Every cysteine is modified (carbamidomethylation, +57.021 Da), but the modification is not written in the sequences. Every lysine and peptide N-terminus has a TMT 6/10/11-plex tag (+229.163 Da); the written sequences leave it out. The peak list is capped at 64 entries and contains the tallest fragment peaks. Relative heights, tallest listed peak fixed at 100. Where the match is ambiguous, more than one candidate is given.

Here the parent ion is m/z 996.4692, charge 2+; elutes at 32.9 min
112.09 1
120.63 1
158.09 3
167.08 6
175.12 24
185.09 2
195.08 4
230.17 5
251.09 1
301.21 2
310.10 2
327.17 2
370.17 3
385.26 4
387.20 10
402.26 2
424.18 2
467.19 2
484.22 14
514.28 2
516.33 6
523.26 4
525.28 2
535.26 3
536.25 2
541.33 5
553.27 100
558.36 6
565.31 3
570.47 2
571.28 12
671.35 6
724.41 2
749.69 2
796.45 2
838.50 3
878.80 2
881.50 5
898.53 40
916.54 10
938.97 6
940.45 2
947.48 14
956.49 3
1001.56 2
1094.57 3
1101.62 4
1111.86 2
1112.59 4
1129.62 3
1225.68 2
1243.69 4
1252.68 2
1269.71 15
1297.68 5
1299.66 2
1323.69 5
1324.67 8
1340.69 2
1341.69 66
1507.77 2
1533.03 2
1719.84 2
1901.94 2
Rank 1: ATRPASTSQPDPS[+79.9663]PDR (99%)
Modifications: phosphorylation on S13 | Molecular formula: C76[13C]4H132N24[15N]O32P | Backbone bonds with an ion: 8 of 15 | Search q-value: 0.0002 | Measured neutral mass: 1990.924 Da
Labelled peaks: immonium R-NH3 at 112.09; y1-NH3 at 158.09; y1 at 175.12; cleaved tag at 230.17; b1 at 301.21; y3-NH3 at 370.17; y3 at 387.20; b2 at 402.26; b3-NH3 at 541.33; y5-H3PO4 at 553.27; b3 at 558.36; b9++ at 565.31; b11++ at 671.35; b6-NH3 at 796.45; p-H3PO4++ at 947.48; b8 at 1001.56; a9 at 1101.62; b9-NH3 at 1112.59; b9 at 1129.62; b11-H2O at 1323.69; b11-NH3 at 1324.67; b11 at 1341.69; b13-H3PO4 at 1507.77; b15-H3PO4 at 1719.84

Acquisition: The sample analysed here came from Homo sapiens. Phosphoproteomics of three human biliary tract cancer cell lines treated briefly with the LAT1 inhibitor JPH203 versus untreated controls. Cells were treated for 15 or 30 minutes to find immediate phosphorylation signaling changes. Conditions of this sample: material: biliary tract cancer cells; strain: KKU-100; time: 30 min; extract: Fe(III)-IMAC phosphopeptide enrichment. Digestion was done with trypsin. Instrument of acquisition: Q Exactive.